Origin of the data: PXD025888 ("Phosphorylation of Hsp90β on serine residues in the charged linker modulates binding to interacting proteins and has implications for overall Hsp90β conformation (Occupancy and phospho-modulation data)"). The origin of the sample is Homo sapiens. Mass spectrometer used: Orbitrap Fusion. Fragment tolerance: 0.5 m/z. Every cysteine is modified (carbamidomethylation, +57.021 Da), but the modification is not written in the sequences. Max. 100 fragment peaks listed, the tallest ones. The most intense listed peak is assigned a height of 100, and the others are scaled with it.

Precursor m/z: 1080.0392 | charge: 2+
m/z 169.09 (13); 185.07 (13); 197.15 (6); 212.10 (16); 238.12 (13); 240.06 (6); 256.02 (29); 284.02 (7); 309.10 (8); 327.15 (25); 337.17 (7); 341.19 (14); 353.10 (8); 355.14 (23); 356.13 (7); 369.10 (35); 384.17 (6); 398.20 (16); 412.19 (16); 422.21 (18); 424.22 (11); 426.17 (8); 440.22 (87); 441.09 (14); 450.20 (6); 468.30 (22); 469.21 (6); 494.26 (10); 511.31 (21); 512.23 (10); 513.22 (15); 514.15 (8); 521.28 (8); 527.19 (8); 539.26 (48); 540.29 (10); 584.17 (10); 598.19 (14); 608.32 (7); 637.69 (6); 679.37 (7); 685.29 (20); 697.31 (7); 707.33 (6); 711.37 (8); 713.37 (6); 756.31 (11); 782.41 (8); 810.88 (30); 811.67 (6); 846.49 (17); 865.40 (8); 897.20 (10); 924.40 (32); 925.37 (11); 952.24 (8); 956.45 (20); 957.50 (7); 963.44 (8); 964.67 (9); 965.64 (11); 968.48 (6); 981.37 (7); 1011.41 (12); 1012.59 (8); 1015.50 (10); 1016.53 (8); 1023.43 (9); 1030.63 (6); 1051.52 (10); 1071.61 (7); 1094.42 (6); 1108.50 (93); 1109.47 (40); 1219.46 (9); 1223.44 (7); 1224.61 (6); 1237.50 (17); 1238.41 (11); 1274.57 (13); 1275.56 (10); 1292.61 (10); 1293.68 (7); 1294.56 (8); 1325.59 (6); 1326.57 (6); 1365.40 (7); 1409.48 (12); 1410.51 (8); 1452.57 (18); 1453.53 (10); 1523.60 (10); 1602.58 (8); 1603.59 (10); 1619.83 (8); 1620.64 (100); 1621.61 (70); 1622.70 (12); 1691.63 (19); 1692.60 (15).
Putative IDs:
1. VPSALAPASQEPSPAASAEADGK[Label:13C(6)15N(2)] | high, 99%
Modifications: a heavy SILAC label on K23 | Elemental formula: C85[13C]6H147N23[15N]2O35 | Precursor mass error: +0.2 ppm | Explained intensity: 64%
Matched peaks:
169.09  a_2+
197.15  b_2+
212.10  y_2+
256.02  a_3+
284.02  b_3+
309.10  y_3-H2O+
327.15  y_3+
337.17  b_4-H2O+
355.14  b_4+
356.13  b_4+ M+1
398.20  y_4+
440.22  a_5+
450.20  b_5-H2O+
468.30  b_5+
469.21  b_5+ M+1
511.31  a_6+
521.28  b_6-H2O+
527.19  y_5+
539.26  b_6+
540.29  b_6+ M+1
598.19  y_6+
608.32  a_7+
679.37  a_8+
685.29  y_7+
707.33  b_8+
756.31  y_8+
810.88  y_17++
846.49  y_18++
924.40  y_10+
925.37  y_10+ M+1
1011.41  y_11+
1012.59  y_11+ M+1
1030.63  y_22++
1051.52  b_11+
1108.50  y_12+
1109.47  y_12+ M+1
1237.50  y_13+
1238.41  y_13+ M+1
1452.57  y_15+
1453.53  y_15+ M+1
1523.60  y_16+
1620.64  y_17+
1621.61  y_17+ M+1
1691.63  y_18+
1692.60  y_18+ M+1